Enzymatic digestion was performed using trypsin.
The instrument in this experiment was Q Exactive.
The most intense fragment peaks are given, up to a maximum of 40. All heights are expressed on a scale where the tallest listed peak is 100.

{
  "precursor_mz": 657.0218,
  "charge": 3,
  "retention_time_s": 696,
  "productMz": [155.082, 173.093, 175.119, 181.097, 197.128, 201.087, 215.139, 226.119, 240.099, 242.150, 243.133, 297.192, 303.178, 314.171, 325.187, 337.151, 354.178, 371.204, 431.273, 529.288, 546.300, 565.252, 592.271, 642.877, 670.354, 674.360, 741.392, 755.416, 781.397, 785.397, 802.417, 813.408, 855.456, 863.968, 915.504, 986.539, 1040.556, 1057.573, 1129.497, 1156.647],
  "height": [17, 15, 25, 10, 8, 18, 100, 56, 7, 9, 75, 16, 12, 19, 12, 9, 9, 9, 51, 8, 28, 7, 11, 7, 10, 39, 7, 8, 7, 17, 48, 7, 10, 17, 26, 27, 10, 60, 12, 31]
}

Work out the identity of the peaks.
173.09 internal EA-CO
175.12 y1
201.09 internal EA
215.14 a2
242.15 internal LQ
243.13 b2
303.18 y2
314.17 b3
371.20 internal QNK
431.27 y3
529.29 y9++
546.30 y4
642.88 y11++
674.36 y5
755.42 y13-NH3++
785.40 y6-NH3
802.42 y6
813.41 b7
855.46 y15-NH3++
863.97 y15++
915.50 y7
986.54 y8
1040.56 y9-NH3
1057.57 y9
1156.65 y10

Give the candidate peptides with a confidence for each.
{"LEAEQNKVAALQQDKQR": 0.99}

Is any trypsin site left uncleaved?
The chain stayed uncut after K7 and K15, which makes 2.